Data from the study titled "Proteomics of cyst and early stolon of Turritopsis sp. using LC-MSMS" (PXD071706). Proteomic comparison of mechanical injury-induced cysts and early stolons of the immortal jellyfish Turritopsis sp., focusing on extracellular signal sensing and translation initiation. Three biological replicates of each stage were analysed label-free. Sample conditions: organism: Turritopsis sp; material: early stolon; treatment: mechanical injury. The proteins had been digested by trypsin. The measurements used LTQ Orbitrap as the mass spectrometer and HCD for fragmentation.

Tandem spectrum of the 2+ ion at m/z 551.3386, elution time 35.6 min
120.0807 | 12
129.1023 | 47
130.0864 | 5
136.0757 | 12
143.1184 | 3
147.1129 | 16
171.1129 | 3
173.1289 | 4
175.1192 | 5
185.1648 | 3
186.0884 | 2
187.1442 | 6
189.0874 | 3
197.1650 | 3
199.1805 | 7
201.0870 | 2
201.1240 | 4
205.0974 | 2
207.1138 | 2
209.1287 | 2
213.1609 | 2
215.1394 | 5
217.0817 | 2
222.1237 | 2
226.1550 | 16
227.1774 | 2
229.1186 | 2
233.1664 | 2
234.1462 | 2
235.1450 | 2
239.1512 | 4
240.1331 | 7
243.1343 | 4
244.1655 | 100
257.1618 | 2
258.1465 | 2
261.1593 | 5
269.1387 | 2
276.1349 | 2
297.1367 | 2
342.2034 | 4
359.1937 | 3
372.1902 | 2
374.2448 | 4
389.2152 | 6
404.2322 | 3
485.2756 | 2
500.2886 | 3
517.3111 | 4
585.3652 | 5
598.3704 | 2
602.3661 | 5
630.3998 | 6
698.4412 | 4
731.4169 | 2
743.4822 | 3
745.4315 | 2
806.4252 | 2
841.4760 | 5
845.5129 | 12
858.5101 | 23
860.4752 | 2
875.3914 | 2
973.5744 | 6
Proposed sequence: KQFLLLDPK
Certainty: 0.99
Modified residues: none
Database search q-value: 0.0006
Fragment matches:
| m/z | ion |
|---|---|
| 120.0807 | Imm-F |
| 129.1023 | y1-H2O |
| 130.0864 | y1-NH3 |
| 147.1129 | y1 |
| 199.1805 | internal-LL-CO |
| 201.1240 | internal-LD-CO |
| 226.1550 | y2-H2O |
| 227.1774 | internal-LL |
| 229.1186 | internal-LD |
| 233.1664 | internal-FL-CO |
| 239.1512 | b2-H2O |
| 240.1331 | b2-NH3 |
| 244.1655 | y2 |
| 257.1618 | b2 |
| 261.1593 | internal-FL |
| 276.1349 | internal-QF |
| 342.2034 | internal-LLD |
| 359.1937 | y3 |
| 374.2448 | internal-FLL |
| 404.2322 | b3 |
| 500.2886 | b4-NH3 |
| 517.3111 | b4 |
| 585.3652 | y5 |
| 630.3998 | b5 |
| 698.4412 | y6 |
| 743.4822 | b6 |
| 841.4760 | b7-NH3 |
| 845.5129 | y7 |
| 858.5101 | b7 |
| 973.5744 | y8 |